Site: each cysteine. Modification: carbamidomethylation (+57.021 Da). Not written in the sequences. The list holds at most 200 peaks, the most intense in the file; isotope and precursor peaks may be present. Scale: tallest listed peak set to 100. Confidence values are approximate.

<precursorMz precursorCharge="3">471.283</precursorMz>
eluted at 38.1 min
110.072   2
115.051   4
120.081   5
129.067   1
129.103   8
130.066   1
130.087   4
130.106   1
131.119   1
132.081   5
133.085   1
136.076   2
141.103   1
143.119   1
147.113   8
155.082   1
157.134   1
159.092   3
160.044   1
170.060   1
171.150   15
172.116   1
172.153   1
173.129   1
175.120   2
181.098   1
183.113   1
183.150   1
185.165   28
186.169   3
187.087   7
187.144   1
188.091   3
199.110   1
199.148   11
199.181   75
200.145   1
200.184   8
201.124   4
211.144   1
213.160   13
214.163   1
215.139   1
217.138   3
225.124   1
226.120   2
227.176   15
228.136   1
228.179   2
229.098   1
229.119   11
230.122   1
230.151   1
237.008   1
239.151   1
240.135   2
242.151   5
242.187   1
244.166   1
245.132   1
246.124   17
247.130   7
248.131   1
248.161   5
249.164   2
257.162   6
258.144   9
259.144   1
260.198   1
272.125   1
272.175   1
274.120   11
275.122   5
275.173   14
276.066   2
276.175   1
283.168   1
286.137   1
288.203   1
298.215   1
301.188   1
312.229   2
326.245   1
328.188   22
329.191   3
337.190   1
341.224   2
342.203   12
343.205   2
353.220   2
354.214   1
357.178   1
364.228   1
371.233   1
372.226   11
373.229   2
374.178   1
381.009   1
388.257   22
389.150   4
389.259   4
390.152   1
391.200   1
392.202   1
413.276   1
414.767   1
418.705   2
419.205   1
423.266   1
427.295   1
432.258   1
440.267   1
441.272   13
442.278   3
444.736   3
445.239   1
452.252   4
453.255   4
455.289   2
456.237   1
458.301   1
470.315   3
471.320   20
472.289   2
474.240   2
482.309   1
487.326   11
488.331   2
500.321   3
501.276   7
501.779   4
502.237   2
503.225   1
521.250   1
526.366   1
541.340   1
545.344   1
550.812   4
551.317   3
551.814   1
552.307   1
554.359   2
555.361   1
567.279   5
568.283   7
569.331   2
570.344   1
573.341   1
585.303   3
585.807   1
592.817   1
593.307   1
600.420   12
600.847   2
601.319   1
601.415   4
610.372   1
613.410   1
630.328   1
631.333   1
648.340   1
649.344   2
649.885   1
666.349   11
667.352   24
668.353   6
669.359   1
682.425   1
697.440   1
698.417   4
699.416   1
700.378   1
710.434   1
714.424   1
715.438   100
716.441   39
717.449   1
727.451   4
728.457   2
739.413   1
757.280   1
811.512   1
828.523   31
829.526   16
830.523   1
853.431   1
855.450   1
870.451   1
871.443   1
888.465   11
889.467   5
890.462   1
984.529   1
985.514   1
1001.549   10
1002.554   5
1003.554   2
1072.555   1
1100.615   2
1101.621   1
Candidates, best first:
1. LVVVLCN[Deamidated]LKPQK	secure
Modified residues: deamidation on N7
Chemical formula: C64H114N16O17S
Theoretical neutral mass: 1410.8269 Da
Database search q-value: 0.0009
Protein match: Tyrosine--tRNA ligase, cytoplasmic (YARS1, P54577)
Taxon: Homo sapiens
Peak identities:
y1: 147.113
y2: 275.173
y3: 372.226
y4: 500.321
y5: 613.410
y7: 888.465
y7^2: 444.736
y8: 1001.549
y8^2: 501.276
y9: 1100.615
y9^2: 550.812
y11^2: 649.885
b2: 213.160
b3: 312.229
y1-H2O: 129.103
y1-NH3: 130.087
y2-H2O: 257.162
y2-NH3: 258.144
y3-H2O: 354.214
y4-H2O: 482.309
y4-NH3^2: 242.151
y7-NH3: 871.443
y8-NH3: 984.529
a2: 185.165
y1-H2O+i: 130.106
a2+i: 186.169
b2+i: 214.163
y2+i: 276.175
y3+i: 373.229
y7^2+i: 445.239
y8^2+i: 501.779
y9^2+i: 551.317
y9^2+2i: 551.814
y7+i: 889.467
y8+i: 1002.554
y8+2i: 1003.554
y9+i: 1101.621

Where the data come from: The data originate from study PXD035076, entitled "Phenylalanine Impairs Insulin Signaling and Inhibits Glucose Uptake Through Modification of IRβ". The sample derives from Homo sapiens. Protein digestion was performed with trypsin. Instrument: Orbitrap Fusion Lumos (fragmentation by HCD).